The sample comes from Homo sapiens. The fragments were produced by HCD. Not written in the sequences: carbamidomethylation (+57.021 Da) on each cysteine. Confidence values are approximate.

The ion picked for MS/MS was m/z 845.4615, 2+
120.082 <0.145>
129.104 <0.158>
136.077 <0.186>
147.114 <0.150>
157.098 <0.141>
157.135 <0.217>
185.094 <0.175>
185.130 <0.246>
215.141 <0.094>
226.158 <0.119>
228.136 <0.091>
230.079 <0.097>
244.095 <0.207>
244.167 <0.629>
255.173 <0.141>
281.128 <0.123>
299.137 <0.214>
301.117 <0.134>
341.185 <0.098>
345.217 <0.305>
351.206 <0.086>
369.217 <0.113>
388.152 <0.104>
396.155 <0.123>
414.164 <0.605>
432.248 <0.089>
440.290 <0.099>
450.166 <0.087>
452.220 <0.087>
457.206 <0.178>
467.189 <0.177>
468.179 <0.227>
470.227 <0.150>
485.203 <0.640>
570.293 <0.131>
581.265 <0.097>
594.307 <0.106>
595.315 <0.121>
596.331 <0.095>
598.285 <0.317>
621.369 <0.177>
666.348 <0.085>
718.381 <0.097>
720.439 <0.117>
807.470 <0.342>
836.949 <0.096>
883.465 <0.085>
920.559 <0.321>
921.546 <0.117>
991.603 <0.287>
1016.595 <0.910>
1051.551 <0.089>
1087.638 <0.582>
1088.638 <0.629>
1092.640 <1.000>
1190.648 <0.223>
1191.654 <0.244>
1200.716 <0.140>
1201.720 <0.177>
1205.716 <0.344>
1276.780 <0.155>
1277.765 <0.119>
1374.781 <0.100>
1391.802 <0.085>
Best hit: PSNDAITALSVYLTPK
Confidence: almost certain
Other candidates: none
Formula: C76H124N18O25 | Theoretical neutral mass: 1688.8985 Da | Precursor mass error: +5.9 ppm | Explained intensity: 64% | Protein match: BTB/POZ domain-containing protein KCTD3 (KCTD3, Q9Y597) | Observed mass: 1688.908 Da
Fragment ions:
| m/z | ion |
|---|---|
| 147.114 | y1 |
| 244.167 | y2 |
| 345.217 | y3 |
| 621.369 | y5 |
| 720.439 | y6 |
| 807.470 | y7 |
| 920.559 | y8 |
| 991.603 | y9 |
| 1092.640 | y10 |
| 1205.716 | y11 |
| 1276.780 | y12 |
| 1391.802 | y13 |
| 185.094 | b2 |
| 299.137 | b3 |
| 414.164 | b4 |
| 485.203 | b5 |
| 598.285 | b6 |
| 883.465 | b9 |
| 129.104 | y1-18 |
| 226.158 | y2-18 |
| 440.290 | y4-18 |
| 1374.781 | y13-17 |
| 281.128 | b3-18 |
| 396.155 | b4-18 |
| 467.189 | b5-18 |
| 468.179 | b5-17 |
| 581.265 | b6-17 |
| 1051.551 | b11-18 |
| 157.098 | a2 |
| 457.206 | a5 |
| 570.293 | a6 |
| 836.949 | precursor-17^2 |
| 157.135 | internal-AI-28 |
| 185.130 | internal-AI |
| 215.141 | internal-IT |
| 230.079 | internal-ND |
| 301.117 | internal-NDA |
| 388.152 | internal-SNDA |
| 136.077 | Imm-Y |